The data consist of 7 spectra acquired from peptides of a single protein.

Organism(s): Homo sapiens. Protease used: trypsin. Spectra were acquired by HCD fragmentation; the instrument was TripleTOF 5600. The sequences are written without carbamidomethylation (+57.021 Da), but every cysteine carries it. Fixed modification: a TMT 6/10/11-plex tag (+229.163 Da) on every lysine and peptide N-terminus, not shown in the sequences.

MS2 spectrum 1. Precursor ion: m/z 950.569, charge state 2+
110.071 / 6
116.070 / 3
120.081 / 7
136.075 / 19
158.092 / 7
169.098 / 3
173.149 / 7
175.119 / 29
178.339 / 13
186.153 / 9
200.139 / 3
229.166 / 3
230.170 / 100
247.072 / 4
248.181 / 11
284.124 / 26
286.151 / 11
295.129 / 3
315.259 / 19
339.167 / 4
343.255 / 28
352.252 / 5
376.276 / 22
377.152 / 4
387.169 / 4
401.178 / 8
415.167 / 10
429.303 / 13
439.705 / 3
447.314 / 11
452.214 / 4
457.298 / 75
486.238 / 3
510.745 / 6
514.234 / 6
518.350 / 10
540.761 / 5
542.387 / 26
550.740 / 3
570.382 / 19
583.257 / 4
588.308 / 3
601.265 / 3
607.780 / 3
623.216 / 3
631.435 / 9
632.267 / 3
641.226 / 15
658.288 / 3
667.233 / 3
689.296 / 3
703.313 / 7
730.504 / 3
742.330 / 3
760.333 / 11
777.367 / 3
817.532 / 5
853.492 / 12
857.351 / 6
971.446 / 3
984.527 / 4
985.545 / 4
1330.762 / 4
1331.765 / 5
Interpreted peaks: 230.170 [whole tag] | 284.124 [int. PAD] | 315.259 [a1] | 343.255 [b1] | 376.276 [y1] | 415.167 [int. PADM] | 429.303 [a2] | 447.314 [y2] | 457.298 [b2] | 514.234 [int. PADMV] | 518.350 [y3] | 542.387 [a3] | 570.382 [b3] | 601.265 [int. PADMVS] | 631.435 [y4] | 730.504 [y5] | 817.532 [y6] | 853.492 [b6] | 1330.762 [y11] | 1331.765 [y11 isotope]
Best candidate: INIPADMVSVLAAK
Match confidence: 0.99
Also possible: none

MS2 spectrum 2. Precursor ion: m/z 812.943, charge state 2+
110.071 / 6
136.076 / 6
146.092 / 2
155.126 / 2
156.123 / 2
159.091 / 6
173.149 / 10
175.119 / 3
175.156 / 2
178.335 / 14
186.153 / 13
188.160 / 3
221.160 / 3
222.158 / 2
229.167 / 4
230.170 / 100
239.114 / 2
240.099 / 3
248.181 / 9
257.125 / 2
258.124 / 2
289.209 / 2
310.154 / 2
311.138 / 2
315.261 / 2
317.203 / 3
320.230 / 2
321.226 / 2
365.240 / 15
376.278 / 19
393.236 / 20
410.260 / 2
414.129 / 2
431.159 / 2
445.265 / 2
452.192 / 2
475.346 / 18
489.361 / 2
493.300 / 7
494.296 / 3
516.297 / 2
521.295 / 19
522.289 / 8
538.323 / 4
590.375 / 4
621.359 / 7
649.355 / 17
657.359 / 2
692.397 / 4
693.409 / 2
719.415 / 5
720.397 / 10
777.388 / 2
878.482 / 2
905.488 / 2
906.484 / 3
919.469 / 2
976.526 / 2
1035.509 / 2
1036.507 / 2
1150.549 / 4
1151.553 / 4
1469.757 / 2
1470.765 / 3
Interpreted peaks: 136.076 [imm(Y)] | 159.091 [imm(W)] | 230.170 [whole tag] | 365.240 [a1] | 376.278 [y1] | 393.236 [b1] | 431.159 [int. WED] | 475.346 [y2] | 493.300 [a2] | 521.295 [b2] | 590.375 [y3] | 621.359 [a3] | 649.355 [b3] | 692.397 [a4] | 719.415 [y4] | 720.397 [b4] | 878.482 [a5] | 905.488 [y5] | 906.484 [b5] | 976.526 [y6] | 1035.509 [b6] | 1036.507 [b6 isotope] | 1150.549 [b7] | 1151.553 [b7 isotope]
Best candidate: YQQAWEDVK
Match confidence: 0.99
Also possible: none

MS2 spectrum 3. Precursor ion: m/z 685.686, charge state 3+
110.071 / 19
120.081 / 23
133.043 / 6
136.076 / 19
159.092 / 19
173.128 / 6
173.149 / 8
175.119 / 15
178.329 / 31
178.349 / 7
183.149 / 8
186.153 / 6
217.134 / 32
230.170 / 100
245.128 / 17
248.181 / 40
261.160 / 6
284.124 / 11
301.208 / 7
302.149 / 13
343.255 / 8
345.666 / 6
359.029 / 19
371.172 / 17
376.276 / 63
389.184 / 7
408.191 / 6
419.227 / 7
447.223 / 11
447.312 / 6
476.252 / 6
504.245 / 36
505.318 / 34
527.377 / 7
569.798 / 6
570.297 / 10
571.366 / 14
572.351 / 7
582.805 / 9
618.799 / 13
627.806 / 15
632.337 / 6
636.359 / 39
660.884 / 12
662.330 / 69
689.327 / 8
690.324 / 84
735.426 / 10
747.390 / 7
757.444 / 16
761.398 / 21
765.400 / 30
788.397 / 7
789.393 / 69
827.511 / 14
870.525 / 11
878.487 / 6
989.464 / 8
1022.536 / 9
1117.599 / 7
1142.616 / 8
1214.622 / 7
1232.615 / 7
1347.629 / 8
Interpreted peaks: 120.081 [imm(F)] | 133.043 [imm(C(cam))] | 159.092 [imm(W)] | 230.170 [whole tag] | 302.149 [int. PFG] | 376.276 [y1] | 389.184 [int. PFGS] | 419.227 [a2] | 447.223 [b2] | 476.252 [a3] | 504.245 [b3] | 505.318 [y2] | 636.359 [y3] | 662.330 [a4] | 690.324 [b4] | 747.390 [y4-H2O] | 761.398 [a5] | 765.400 [y4] | 789.393 [b5] | 878.487 [y5] | 1022.536 [y7]
Best candidate: GCGWVPFGSLEMEK
Match confidence: 0.99
Also possible: none

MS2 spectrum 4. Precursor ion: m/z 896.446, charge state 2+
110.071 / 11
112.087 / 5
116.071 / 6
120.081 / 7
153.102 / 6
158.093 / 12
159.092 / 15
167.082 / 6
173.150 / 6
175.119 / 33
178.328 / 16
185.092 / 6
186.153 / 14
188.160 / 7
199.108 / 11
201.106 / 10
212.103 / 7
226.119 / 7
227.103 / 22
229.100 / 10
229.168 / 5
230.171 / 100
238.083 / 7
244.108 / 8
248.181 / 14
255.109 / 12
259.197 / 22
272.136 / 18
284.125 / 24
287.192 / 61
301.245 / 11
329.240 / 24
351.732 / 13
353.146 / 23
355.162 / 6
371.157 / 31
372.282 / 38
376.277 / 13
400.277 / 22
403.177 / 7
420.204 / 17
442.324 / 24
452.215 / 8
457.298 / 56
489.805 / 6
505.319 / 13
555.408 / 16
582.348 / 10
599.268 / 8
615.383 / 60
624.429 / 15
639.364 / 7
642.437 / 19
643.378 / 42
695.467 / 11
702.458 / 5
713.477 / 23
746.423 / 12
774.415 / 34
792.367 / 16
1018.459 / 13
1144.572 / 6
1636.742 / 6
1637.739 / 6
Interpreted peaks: 112.087 [imm(R-NH3)] | 158.093 [y1-NH3] | 159.092 [imm(W)] | 175.119 [y1] | 230.171 [whole tag] | 259.197 [a1] | 272.136 [y2-NH3] | 284.125 [int. PEG] | 287.192 [b1] | 371.157 [int. PEGS] | 372.282 [a2] | 400.277 [b2] | 403.177 [y3-NH3] | 420.204 [y3] | 457.298 [b3] | 599.268 [int. PEGSVE] | 615.383 [a4] | 643.378 [b4] | 746.423 [a5] | 774.415 [b5] | 792.367 [y7] | 1018.459 [y9] | 1144.572 [b9]
Best candidate: GIGWMPEGSVEMNR
Match confidence: 0.99
Also possible: none

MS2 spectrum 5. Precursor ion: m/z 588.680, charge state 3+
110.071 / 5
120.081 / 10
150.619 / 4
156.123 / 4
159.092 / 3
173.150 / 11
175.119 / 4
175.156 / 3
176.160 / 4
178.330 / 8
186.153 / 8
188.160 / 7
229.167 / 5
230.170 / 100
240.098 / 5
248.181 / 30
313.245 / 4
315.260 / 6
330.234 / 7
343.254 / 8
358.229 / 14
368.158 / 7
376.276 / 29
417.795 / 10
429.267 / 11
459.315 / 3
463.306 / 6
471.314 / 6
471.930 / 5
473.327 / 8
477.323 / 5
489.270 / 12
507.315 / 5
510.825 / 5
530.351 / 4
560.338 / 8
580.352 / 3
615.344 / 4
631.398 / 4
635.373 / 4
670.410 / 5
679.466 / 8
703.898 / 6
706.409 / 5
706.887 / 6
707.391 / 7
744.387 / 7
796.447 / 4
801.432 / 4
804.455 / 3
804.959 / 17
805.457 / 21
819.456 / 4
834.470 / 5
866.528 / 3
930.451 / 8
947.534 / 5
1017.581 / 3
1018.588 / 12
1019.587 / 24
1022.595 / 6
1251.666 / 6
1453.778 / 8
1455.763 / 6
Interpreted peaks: 159.092 [imm(W)] | 230.170 [whole tag] | 330.234 [a1] | 358.229 [b1] | 376.276 [y1] | 417.795 [y3++] | 429.267 [b2] | 459.315 [y2-H2O] | 477.323 [y2] | 510.825 [y5++] | 615.344 [b3] | 703.898 [y8++] | 744.387 [b4] | 930.451 [b6]
Best candidate: QAWEADKTK
Match confidence: 0.99
Also possible: none

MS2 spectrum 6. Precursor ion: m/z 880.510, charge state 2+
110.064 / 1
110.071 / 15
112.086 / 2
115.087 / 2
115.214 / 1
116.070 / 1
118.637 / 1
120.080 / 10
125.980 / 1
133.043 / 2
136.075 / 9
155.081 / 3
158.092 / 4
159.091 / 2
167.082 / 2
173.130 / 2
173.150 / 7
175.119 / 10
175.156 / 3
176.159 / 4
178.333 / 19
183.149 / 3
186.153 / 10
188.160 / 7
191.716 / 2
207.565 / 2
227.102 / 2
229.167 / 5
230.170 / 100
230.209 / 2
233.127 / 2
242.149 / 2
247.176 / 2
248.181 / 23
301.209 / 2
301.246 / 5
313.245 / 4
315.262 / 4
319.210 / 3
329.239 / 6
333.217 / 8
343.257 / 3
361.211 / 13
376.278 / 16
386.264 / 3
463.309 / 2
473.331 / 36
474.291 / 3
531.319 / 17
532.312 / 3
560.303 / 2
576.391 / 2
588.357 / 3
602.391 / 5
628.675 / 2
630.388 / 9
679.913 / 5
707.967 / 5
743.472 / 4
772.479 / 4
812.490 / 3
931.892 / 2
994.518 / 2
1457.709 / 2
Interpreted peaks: 230.170 [whole tag] | 333.217 [a1] | 361.211 [b1] | 376.278 [y1] | 473.331 [y2] | 531.319 [b3] | 588.357 [y3] | 602.391 [a4] | 630.388 [b4] | 743.472 [b5] | 812.490 [b6-H2O]
Best candidate: MIGVLSINDDPK
Match confidence: 0.99
Also possible: none

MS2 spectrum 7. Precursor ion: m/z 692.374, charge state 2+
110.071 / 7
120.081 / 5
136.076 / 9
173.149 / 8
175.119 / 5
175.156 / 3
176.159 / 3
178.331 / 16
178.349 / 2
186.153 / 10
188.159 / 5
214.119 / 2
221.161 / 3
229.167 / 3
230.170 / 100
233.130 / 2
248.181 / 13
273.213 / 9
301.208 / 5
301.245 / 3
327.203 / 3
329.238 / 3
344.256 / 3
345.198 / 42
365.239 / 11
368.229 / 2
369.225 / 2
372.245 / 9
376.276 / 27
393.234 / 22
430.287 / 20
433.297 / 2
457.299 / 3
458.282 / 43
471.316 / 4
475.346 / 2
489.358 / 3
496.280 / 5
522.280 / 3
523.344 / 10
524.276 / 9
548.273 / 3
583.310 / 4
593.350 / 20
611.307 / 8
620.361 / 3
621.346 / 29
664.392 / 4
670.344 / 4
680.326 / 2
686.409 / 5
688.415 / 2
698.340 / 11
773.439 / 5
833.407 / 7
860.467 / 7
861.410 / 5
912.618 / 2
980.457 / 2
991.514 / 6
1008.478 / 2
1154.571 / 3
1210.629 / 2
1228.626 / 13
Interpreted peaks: 120.081 [imm(F)] | 136.076 [imm(Y)] | 230.170 [whole tag] | 365.239 [a1] | 376.276 [y1] | 393.234 [b1] | 496.280 [a2] | 523.344 [y2] | 524.276 [b2] | 583.310 [a3] | 611.307 [b3] | 670.344 [a4] | 680.326 [b4-H2O] | 686.409 [y3] | 698.340 [b4] | 773.439 [y4] | 833.407 [a5] | 860.467 [y5] | 861.410 [b5] | 991.514 [y6] | 1008.478 [b6]
Best candidate: YMSSYFK
Match confidence: 0.99
Also possible: none

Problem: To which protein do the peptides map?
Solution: Nebulin (NEB, P20929).